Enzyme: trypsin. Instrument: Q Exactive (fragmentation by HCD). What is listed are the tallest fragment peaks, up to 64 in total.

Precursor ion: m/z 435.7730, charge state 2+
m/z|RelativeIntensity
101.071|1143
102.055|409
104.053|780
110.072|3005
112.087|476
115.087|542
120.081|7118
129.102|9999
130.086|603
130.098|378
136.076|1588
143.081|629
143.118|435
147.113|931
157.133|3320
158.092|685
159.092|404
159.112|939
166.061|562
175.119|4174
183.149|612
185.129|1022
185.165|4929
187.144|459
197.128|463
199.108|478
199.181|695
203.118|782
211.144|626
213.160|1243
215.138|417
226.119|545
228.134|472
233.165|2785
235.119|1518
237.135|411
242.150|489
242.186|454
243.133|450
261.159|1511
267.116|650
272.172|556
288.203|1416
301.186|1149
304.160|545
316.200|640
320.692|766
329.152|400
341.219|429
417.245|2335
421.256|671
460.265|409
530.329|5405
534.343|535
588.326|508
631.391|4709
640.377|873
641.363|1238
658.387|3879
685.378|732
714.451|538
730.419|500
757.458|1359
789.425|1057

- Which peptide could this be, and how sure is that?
  IVQLLER
Estimated probability: 0.99
Other candidates: nothing close

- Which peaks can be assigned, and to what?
  101.071 imm Q | 102.055 imm E | 112.087 imm R-NH3 | 158.092 y1-NH3 | 175.119 y1 | 185.165 a2 | 213.160 b2 | 304.160 y2 | 320.692 y5-H2O 2+ | 341.219 b3 | 417.245 y3 | 530.329 y4 | 640.377 y5-H2O | 641.363 y5-NH3 | 658.387 y5 | 757.458 y6